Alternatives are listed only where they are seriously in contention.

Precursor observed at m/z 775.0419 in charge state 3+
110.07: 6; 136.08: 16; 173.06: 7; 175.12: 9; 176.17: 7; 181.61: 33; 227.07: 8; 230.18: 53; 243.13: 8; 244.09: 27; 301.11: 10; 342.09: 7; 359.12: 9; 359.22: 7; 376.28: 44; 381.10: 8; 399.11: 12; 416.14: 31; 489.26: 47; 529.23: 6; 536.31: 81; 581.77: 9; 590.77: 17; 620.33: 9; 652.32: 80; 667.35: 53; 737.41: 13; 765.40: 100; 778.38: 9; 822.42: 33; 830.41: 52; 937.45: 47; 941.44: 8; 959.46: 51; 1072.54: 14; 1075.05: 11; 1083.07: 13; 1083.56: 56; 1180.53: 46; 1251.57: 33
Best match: (tmt)-GSDYIGDQDAIEYMC(cam)K(tmt) - secure, 99%
Modified residues: a TMT 6/10/11-plex tag on the N-terminus, carbamidomethylation on C15 and a TMT 6/10/11-plex tag on K16; Elemental formula: C94[13C]8H157N21[15N]2O34S2; Precursor mass error: +5.4 ppm; Explained intensity: 74%; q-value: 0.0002; Protein: Succinate dehydrogenase flavoprotein subunit (sdhA, P0AC43); Organism: Escherichia coli; Measured neutral mass: 2322.104 Da
Labelled peaks: {"b5": 765.40, "y2": 536.31, "b4": 652.32, "y3": 667.35, "y4": 830.41, "y5": 959.46, "b3": 489.26, "b7": 937.45, "b9": 1180.53, "y1": 376.28, "b6": 822.42, "b10": 1251.57, "int(GDQD)": 416.14, "int(DQ)": 244.09, "imm. Y": 136.08, "y6": 1072.54, "a5": 737.41, "int(GDQ)": 301.11, "int(DQD)": 359.12, "y5-18": 941.44, "int(IE)": 243.13, "int(GD)": 173.06}

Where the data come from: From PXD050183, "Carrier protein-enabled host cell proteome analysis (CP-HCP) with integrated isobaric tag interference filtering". Sample species: Escherichia coli. Conditions of this sample: strain: DH5-alpha; material: cell lysate digest; medium: LB broth. The proteins underwent trypsin digestion. Note that the data were acquired on Orbitrap Fusion with HCD fragmentation.